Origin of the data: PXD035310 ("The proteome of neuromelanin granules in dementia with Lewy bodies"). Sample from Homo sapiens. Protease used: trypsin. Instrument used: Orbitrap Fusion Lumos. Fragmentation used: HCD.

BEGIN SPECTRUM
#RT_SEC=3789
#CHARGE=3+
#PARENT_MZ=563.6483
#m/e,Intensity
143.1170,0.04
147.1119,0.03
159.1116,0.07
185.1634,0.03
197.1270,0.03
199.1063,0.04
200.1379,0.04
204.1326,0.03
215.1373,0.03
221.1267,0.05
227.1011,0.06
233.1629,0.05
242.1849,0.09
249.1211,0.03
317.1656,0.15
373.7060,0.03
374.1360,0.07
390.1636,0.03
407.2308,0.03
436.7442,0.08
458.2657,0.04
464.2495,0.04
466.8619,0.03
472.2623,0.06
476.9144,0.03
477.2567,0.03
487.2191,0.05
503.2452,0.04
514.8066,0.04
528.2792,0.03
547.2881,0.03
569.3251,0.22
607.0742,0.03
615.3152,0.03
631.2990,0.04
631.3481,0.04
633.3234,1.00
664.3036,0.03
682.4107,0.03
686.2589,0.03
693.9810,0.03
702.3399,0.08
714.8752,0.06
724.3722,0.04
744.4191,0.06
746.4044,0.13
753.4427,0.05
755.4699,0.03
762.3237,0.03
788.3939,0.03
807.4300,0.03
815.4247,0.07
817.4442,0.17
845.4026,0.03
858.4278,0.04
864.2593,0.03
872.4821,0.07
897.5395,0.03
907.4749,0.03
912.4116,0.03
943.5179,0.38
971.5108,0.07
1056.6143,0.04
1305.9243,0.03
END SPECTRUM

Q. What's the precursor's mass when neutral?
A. M = (m/z − 1.00728) × 3 = 1687.923 Da.

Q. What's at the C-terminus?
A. It is lysine (K).

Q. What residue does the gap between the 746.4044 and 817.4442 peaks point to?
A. The gap amounts to 71.0398; the matching residue is alanine (A) at residue mass 71.0371.

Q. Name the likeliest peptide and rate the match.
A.
#1 LKPEYLQALPEM(+15.99)LK: firm

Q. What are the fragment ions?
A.
147.11: y1
407.23: y3
633.32: y5
317.17: y5^2+
746.40: y6
373.71: y6^2+
817.44: y7
724.37: y12^2+
242.18: b2
744.42: b6
872.48: b7
436.74: b7^2+
943.52: b8
472.26: b8^2+
569.33: y5-CH4SO
615.32: y5-H2O
682.41: y6-CH4SO
753.44: y7-CH4SO
464.25: y8-H2O^2+
199.11: int. PE-CO
227.10: int. PE
374.14: int. PEM(+15.99)
390.16: int. PEY
487.22: int. LPEM(+15.99)
503.25: int. PEYL
702.34: int. PEYLQA

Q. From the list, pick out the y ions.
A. y1, y3, y5, y6, y7 and y12.

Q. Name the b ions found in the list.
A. b2, b6, b7 and b8.